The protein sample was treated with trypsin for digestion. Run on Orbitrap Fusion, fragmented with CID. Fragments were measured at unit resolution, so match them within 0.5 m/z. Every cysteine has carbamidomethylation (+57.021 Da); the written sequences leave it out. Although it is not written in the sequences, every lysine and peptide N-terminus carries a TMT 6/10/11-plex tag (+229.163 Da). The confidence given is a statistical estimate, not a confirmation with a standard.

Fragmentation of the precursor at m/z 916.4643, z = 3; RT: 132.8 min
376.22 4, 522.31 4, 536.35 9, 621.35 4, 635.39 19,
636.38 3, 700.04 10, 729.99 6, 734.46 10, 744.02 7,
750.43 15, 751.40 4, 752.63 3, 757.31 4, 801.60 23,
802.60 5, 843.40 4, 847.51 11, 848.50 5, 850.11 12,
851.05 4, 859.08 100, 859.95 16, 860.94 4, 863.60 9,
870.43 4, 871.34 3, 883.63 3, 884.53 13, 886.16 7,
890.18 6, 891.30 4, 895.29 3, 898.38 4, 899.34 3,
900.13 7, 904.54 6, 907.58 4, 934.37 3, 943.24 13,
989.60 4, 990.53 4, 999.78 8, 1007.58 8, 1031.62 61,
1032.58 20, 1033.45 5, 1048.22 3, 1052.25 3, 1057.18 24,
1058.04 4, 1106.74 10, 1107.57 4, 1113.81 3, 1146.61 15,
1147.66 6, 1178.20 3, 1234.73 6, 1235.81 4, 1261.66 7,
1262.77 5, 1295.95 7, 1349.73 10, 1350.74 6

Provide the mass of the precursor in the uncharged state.
The expression (m/z − 1.00728) × 3 evaluates to 2746.371 Da.

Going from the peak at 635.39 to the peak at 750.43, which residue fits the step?
The peaks are 115.04 apart, matching aspartate (D) with residue mass 115.03.

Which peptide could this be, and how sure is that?
YEVLLCVQDHDDPAIDVCK (very high)

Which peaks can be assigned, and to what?
376.22 [y1], 522.31 [b2], 536.35 [y2], 621.35 [b3], 635.39 [y3], 636.38 [y3 isotope], 700.04 [y10(2+)], 734.46 [b4], 744.02 [b10(2+)], 750.43 [y4], 751.40 [y4 isotope], 757.31 [y11(2+)], 801.60 [b11(2+)], 847.51 [b5], 848.50 [b5 isotope], 850.11 [b12-18(2+)], 859.08 [b12(2+)], 863.60 [y5], 907.58 [b13(2+)], 943.24 [b14(2+)], 989.60 [b6-18], 1031.62 [y7], 1032.58 [y7 isotope], 1057.18 [b16(2+)], 1106.74 [b17(2+) or b7], 1113.81 [y17(2+)], 1146.61 [y8], 1147.66 [y8 isotope], 1234.73 [b8], 1235.81 [b8 isotope], 1261.66 [y9], 1262.77 [y9 isotope], 1349.73 [b9], 1350.74 [b9 isotope]

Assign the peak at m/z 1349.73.
The peak at m/z 1349.73 is assigned to b9, which represents the first 9 residues (YEVLLCVQD), charge 1+.

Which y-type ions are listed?
y1, y2, y3, y4, y5, y7, y8, y9, y10, y11 and y17.

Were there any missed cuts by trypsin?
The peptide contains none.